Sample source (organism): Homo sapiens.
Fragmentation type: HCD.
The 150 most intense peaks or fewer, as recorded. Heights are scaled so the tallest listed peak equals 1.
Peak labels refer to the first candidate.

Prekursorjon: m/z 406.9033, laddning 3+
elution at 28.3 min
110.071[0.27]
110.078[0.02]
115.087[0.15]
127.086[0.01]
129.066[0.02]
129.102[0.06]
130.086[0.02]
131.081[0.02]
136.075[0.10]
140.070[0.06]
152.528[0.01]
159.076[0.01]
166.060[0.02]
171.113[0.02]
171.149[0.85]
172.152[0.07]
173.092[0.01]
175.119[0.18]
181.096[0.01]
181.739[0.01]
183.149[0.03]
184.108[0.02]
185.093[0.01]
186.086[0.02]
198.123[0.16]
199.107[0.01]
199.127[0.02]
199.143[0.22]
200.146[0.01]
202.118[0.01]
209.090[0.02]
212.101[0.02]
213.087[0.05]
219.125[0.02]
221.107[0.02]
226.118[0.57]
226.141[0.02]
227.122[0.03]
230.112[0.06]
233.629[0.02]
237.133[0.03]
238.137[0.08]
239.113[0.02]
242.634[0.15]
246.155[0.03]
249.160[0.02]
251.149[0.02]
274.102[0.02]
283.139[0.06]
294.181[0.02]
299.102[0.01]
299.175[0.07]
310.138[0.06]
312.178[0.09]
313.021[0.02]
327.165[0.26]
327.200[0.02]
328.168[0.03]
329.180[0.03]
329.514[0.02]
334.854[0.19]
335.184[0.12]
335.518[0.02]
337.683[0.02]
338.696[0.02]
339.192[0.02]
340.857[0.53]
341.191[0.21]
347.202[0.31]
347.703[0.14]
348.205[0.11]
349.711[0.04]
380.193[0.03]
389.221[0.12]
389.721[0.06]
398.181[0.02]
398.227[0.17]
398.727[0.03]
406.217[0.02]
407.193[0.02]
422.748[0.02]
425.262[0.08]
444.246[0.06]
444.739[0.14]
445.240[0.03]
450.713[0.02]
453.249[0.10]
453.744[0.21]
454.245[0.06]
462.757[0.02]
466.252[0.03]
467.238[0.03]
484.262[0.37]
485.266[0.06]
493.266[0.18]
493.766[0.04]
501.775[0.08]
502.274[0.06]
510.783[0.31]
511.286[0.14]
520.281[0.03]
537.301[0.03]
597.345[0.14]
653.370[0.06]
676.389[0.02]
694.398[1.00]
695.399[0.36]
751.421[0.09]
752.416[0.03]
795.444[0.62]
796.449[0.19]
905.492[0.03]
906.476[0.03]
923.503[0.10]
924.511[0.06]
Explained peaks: 175.12 [y1]; 246.16 [y2]; 347.20 [y3]; 484.26 [y4]; 242.63 [y4++]; 597.35 [y5]; 299.18 [y5++]; 694.40 [y6]; 795.44 [y7]; 398.23 [y7++]; 923.50 [y8]; 510.78 [y9++]; 340.86 [y9+++]; 199.14 [b2]; 466.25 [y4-H2O]; 467.24 [y4-NH3]; 233.63 [y4-H2O++]; 676.39 [y6-H2O]; 338.70 [y6-H2O++]; 339.19 [y6-NH3++]; 389.22 [y7-H2O++]; 905.49 [y8-H2O]; 906.48 [y8-NH3]; 453.25 [y8-H2O++]; 453.74 [y8-NH3++]; 501.78 [y9-H2O++]; 171.15 [a2]; 171.11 [internal TP-CO]; 173.09 [internal TA]; 181.10 [internal TP-H2O]; 198.12 [internal PQ-CO]; 199.11 [internal TP]; 202.12 [internal QT-CO]; 212.10 [internal QT-H2O]; 226.12 [internal PQ]; 230.11 [internal QT]; 239.11 [internal HT]; 251.15 [internal LH]; 327.17 [internal PQT]; 348.21 [internal PLH]; 537.30 [internal PQTPL]; 110.07 [imm H]; 172.15 [a2 13C]; 199.13 [internal PQ-CO 13C]; 200.15 [b2 13C]; 227.12 [internal PQ 13C]; 328.17 [internal PQT 13C]; 341.19 [y9+++ 13C]; 389.72 [y7-H2O++ 13C]; 398.73 [y7++ 13C]; 454.25 [y8-NH3++ 13C]; 485.27 [y4 13C]; 502.27 [y9-H2O++ 13C]; 511.29 [y9++ 13C]; 695.40 [y6 13C]; 796.45 [y7 13C]; 924.51 [y8 13C]
Hits:
1) VVPQTPLHTAR (confidence 99%)
Mass error: +0.0 ppm; Explained intensity: 77%; Organism: Homo sapiens; Precursor neutral mass: 1217.688 Da; Stretches of unproven order: none